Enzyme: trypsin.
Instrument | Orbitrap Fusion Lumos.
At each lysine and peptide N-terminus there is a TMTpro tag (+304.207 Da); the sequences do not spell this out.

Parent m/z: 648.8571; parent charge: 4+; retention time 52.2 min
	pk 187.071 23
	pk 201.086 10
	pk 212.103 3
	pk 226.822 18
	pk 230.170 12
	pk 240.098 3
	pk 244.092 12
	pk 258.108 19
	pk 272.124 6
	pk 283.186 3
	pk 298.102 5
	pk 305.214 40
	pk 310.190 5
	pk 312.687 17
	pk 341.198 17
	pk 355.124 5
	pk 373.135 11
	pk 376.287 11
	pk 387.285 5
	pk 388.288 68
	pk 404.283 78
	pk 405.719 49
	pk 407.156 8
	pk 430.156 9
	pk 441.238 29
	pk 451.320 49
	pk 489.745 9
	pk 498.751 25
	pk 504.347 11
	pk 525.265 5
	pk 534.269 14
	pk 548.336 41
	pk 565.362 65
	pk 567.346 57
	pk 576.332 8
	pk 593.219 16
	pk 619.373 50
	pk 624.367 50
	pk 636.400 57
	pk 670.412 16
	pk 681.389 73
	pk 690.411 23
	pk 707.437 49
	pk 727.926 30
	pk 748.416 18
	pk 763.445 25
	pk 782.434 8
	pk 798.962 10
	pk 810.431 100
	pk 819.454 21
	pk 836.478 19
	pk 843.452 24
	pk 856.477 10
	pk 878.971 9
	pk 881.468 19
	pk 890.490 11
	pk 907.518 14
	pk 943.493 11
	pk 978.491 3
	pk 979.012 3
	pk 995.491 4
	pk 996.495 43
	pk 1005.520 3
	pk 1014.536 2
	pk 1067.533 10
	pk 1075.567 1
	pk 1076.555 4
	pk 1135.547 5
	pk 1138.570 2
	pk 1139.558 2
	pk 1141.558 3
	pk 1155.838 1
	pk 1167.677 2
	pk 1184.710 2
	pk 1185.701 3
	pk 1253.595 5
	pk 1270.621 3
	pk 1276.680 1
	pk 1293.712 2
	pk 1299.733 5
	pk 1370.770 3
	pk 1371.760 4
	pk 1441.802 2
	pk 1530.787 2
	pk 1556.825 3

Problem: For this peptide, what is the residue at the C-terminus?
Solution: K, that is, lysine.

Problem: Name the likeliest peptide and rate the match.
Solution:
1. VYGGEADAADKAEAANK, confident

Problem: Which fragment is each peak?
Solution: 187.071 (int GE); 201.086 (int EA); 240.098 (int GEA-H2O); 244.092 (int GGE); 258.108 (int GEA); 272.124 (int AEA); 283.186 (y2++); 305.214 (cleaved tag); 310.190 (y3-NH3++); 373.135 (int GEAD); 376.287 (a1); 404.283 (b1); 407.156 (int YGGE); 451.320 (y1); 504.347 (int KA); 548.336 (y2-NH3); 565.362 (y2); 567.346 (b2); 619.373 (y3-NH3); 624.367 (b3); 636.400 (y3); 670.412 (y7++); 681.389 (b4); 690.411 (y4-NH3); 707.437 (y4); 727.926 (y8++); 748.416 (int DKAE); 763.445 (y9++); 782.434 (a5); 798.962 (y10++); 810.431 (b5); 819.454 (y5-NH3); 836.478 (y5); 843.452 (b11++); 856.477 (y11++); 878.971 (b12++); 881.468 (b6); 890.490 (y6-NH3); 907.518 (y6); 943.493 (b13++); 978.491 (b7-H2O); 979.012 (b14++); 996.495 (b7); 1005.520 (b15-H2O++); 1014.536 (b15++); 1067.533 (b8); 1138.570 (b9); 1253.595 (b10)